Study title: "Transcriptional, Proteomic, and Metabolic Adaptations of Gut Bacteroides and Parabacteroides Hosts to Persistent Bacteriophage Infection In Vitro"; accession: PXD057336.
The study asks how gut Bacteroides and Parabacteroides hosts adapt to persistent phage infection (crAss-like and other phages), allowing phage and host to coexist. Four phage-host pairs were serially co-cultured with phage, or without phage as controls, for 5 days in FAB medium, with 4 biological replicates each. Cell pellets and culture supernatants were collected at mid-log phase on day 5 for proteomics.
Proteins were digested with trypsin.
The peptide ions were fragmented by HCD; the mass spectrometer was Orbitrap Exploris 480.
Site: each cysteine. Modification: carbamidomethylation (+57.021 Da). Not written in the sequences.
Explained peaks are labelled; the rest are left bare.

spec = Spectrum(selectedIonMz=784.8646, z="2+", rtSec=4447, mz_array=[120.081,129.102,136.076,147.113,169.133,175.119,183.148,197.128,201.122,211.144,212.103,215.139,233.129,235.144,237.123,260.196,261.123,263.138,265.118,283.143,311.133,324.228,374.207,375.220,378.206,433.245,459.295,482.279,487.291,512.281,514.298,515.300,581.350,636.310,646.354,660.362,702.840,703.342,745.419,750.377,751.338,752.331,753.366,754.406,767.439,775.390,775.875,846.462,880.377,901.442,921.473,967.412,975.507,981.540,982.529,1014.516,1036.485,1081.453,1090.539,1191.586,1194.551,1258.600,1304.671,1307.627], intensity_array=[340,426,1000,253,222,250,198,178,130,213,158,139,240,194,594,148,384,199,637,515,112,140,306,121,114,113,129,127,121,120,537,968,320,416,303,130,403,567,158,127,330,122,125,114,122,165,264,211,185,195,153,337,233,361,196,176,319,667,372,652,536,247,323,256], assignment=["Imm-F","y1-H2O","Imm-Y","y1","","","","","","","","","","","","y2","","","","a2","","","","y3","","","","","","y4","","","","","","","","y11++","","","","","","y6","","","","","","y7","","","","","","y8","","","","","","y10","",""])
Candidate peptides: {"YFDELM(+15.99)ELHDLK": "99%"}
Modifications: oxidation on M6 | Calculated monoisotopic mass: 1567.7228 Da | Precursor mass error: -5.2 ppm | Explained intensity: 23% | Bond coverage: 9 of 11 | Organism: Bacteroides intestinalis | Measured neutral mass: 1567.715 Da
Probably co-isolated: TYLTDETVSELAAR, charge 2, m/z 784.89; its peaks: y1 175.119, b2 265.118, y6 646.354, y7 745.419, y8 846.462, y9 975.507, y10 1090.539, y11 1191.586, y12 1304.671